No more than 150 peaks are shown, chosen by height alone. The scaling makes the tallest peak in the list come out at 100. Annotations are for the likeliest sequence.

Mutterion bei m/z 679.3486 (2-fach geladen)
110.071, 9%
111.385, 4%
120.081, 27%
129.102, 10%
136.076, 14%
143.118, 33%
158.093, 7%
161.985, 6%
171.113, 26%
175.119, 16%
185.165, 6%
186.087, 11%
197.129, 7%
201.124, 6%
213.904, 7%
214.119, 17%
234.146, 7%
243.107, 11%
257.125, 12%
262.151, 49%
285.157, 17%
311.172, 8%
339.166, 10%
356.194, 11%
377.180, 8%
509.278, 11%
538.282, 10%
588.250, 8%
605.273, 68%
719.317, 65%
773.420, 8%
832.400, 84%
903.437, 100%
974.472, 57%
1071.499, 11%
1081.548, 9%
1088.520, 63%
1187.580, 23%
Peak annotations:
ion	m/z
a2	143.118
y1-NH3	158.093
b2	171.113
y1	175.119
int. NA	186.087
int. VN	214.119
int. NAA	257.125
y2	262.151
int. VNA	285.157
int. VNAA	356.194
y3	377.180
b6-NH3	509.278
y5-NH3	588.250
y5	605.273
y6	719.317
y7	832.400
y8	903.437
y9	974.472
y10-NH3	1071.499
y10	1088.520
y11	1187.580
Call: GIVNAALNPMDSR
Reliability: very strong, 99%
Modifications: none; Chemical formula: C56H96N18O19S; Precursor error: +0.5 ppm; Protein: WD domain, G-beta repeat-containing protein (TGME49_311400, S8GCI0); Residues: 329-341; Species: Toxoplasma gondii; Measured neutral mass: 1356.683 Da; Stretches of unproven order: G1-I2, P9-M10

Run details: The sample derives from Toxoplasma gondii ME49. Conditions of this sample: strain: ME49; extract: in-gel tryptic digest. Digestion was done with trypsin. Instrument | Orbitrap Eclipse.